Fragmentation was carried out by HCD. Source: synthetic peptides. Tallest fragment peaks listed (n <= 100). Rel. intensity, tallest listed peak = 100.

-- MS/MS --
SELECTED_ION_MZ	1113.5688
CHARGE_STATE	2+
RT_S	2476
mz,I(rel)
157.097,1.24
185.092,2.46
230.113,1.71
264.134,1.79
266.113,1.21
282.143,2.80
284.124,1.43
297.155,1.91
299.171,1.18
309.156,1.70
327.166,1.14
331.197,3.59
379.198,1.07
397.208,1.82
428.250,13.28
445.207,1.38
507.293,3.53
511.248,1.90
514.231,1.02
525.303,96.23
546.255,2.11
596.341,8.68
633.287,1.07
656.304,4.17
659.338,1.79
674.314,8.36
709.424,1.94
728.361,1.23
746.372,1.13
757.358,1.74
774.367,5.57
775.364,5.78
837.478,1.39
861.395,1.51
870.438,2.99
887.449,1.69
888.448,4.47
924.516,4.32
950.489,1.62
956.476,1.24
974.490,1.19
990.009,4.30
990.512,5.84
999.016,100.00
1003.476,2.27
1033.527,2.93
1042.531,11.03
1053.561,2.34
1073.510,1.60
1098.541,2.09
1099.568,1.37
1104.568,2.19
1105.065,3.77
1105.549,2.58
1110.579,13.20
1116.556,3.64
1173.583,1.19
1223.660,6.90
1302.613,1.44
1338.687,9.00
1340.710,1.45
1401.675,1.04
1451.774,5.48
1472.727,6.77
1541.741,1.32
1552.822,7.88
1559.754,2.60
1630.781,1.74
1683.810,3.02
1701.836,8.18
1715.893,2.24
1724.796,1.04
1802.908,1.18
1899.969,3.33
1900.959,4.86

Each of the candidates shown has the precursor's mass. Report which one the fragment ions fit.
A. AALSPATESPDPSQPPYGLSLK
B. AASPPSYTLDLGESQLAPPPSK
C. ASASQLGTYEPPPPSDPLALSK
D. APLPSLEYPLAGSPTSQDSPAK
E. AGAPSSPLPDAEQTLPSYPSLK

B, sequence AASPPSYTLDLGESQLAPPPSK.

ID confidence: high
Explained peaks: 331.197 = y3, 428.250 = y4, 525.303 = y5, 596.341 = y6, 709.424 = y7, 837.478 = y8, 924.516 = y9, 1053.561 = y10, 1110.579 = y11, 1223.660 = y12, 1338.687 = y13, 1451.774 = y14, 1552.822 = y15, 1715.893 = y16, 1802.908 = y17, 1899.969 = y18, 950.489 = y18++, 999.016 = y19++, 1042.531 = y20++, 230.113 = b3, 327.166 = b4, 511.248 = b6, 674.314 = b7, 775.364 = b8, 888.448 = b9, 1003.476 = b10, 1116.556 = b11, 1173.583 = b12, 1302.613 = b13, 1701.836 = b17, 507.293 = y5-H2O, 990.009 = y19-H2O++, 1033.527 = y20-H2O++, 309.156 = b4-H2O, 656.304 = b7-H2O, 757.358 = b8-H2O, 870.438 = b9-H2O, 1098.541 = b11-H2O, 1683.810 = b17-H2O, 299.171 = a4, 1104.568 = precursor-H2O++, 1105.065 = precursor-NH3++, 157.097 = internal-SP-CO, 185.092 = internal-SP, 264.134 = internal-SPP-H2O, 282.143 = internal-SPP, 379.198 = internal-PPPS, 445.207 = internal-PPSY, 546.255 = internal-PPSYT, 659.338 = internal-PPSYTL, 990.512 = y19-H2O++ isotope, 1900.959 = y18 isotope